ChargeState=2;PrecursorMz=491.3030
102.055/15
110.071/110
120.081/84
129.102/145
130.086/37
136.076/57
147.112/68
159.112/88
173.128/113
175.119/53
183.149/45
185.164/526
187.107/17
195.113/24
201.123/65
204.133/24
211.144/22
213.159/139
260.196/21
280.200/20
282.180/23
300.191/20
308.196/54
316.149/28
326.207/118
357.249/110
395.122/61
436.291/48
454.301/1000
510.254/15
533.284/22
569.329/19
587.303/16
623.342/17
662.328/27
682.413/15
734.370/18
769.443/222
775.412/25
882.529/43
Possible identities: {"VLSLDPPIK": "very high, 99%"}
Molecular formula: C46H80N10O13
Monoisotopic mass: 980.5906 Da
From protein: FACT complex subunit Ssrp1 (Ssrp, Q05344)
Location: 256-264
Organism: Drosophila melanogaster
Precursor neutral mass: 980.591 Da
Termini: one end was not made by the enzyme
Labelled peaks:
ion	m/z
y1-H2O	129.10
y1-NH3	130.09
y1	147.11
internal LS-CO	173.13
internal PI-CO	183.15
a2	185.16
internal PP	195.11
internal LS	201.12
internal PI	211.14
b2	213.16
y2	260.20
b3-H2O	282.18
b3	300.19
internal PPI	308.20
internal SLD	316.15
y3	357.25
y4-H2O	436.29
y4	454.30
y5	569.33
y6	682.41
y7	769.44
y8	882.53

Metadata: The material is from Drosophila melanogaster. Enzyme: trypsin. Instrument and fragmentation method: Q Exactive, HCD.